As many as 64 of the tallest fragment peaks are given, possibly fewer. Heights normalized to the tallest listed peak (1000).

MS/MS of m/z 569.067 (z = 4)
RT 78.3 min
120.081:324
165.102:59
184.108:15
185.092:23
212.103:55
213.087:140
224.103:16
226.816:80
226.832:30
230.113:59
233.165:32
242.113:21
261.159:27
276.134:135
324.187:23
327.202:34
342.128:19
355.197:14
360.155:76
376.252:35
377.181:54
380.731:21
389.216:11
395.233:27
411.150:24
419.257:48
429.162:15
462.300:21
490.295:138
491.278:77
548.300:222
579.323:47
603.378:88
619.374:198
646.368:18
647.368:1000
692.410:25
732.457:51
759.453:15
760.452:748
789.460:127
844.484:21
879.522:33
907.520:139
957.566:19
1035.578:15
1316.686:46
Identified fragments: y4 (579.32); y5 +L (692.41); y6 +P (789.46); y6++ (395.23); y11 (1316.69); b1 +(+304.21)-N (419.26); b2 +A (490.30); b3 +I (603.38); b6 +PSG (844.48); b7 +I (957.57); a2 (462.30)
Candidate: (+304.21)-NAIPSGIPDESVPLYLQR
Conf.: strong, 90%
Elemental formula: C96[13C]7H166N24[15N]2O31; Calculated mass: 2272.2388 Da; Share of listed intensity explained: 14%; Backbone bonds with an ion: 8 of 17

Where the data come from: The proteins were cleaved with trypsin. Acquisition instrument: Orbitrap Fusion Lumos.